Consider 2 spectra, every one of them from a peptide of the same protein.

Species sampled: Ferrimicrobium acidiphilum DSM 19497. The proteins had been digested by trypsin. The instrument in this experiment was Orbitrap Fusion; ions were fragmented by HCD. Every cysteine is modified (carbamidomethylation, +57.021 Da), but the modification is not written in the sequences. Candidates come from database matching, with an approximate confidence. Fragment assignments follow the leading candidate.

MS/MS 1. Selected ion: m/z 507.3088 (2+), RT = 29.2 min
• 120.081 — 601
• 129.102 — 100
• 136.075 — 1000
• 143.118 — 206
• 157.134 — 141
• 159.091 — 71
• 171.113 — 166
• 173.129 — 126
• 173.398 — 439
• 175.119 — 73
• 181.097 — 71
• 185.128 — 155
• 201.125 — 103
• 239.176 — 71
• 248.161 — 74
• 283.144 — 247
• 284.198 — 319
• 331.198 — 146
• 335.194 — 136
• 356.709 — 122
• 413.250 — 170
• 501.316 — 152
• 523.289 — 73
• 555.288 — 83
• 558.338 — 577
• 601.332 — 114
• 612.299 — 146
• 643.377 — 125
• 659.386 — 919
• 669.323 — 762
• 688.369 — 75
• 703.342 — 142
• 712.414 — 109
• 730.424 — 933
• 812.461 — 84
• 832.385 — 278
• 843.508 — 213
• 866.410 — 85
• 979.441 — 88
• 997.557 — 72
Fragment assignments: 730.424 -> y8 | 659.386 -> y7 | 558.338 -> y6 | 284.198 -> b3 | 843.508 -> y9 | 143.118 -> a2 | 413.250 -> y9-18^2+ | 171.113 -> b2 | 185.128 -> LA internal | 501.316 -> y5 | 157.134 -> LA-28 internal | 356.709 -> y8-18^2+ | 712.414 -> y8-18 | 175.119 -> y1
Best hit: GLLATGGGLVR, probability 99%

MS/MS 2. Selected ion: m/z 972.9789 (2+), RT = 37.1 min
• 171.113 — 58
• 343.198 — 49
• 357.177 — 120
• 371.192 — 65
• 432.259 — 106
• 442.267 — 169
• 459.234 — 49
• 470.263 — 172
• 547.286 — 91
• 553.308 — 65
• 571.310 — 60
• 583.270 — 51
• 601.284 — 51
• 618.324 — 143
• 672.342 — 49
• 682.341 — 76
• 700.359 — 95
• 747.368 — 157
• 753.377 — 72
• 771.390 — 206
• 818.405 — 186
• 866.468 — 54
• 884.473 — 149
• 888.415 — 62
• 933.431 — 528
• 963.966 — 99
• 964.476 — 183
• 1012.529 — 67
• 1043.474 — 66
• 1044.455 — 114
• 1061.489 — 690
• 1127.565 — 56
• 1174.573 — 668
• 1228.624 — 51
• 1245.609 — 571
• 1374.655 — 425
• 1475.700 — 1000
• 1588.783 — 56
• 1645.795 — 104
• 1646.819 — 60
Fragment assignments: 1475.700 -> y14 | 1061.489 -> y10 | 1174.573 -> y11 | 1245.609 -> y12 | 933.431 -> y9 | 1374.655 -> y13 | 771.390 -> b8 | 818.405 -> y8 | 964.476 -> precursor-17^2+ | 470.263 -> b5 | 442.267 -> a5 | 747.368 -> y7 | 884.473 -> b9 | 618.324 -> y6 | 357.177 -> b4 | 1044.455 -> y10-17 | 432.259 -> y4 | 1645.795 -> y16 | 963.966 -> precursor-18^2+ | 700.359 -> b7 | 547.286 -> y5 | 682.341 -> b7-18 | 753.377 -> b8-18 | 1012.529 -> b10 | 1043.474 -> y10-18 | 371.192 -> AEGI internal | 571.310 -> b6 | 171.113 -> b2 | 1127.565 -> b11 | 1588.783 -> y15 | 866.468 -> b9-18
Best hit: VAEGITEALQDAEADSAVR, probability 99%

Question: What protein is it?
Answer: Carnitinyl-CoA dehydratase (caiD, A0A0D8FTJ5).

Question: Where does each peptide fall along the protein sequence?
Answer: VAEGITEALQDAEADSAVR (33-51), GLLATGGGLVR (137-147).

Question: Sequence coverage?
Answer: Coverage: 30 of 265 residues, 11%.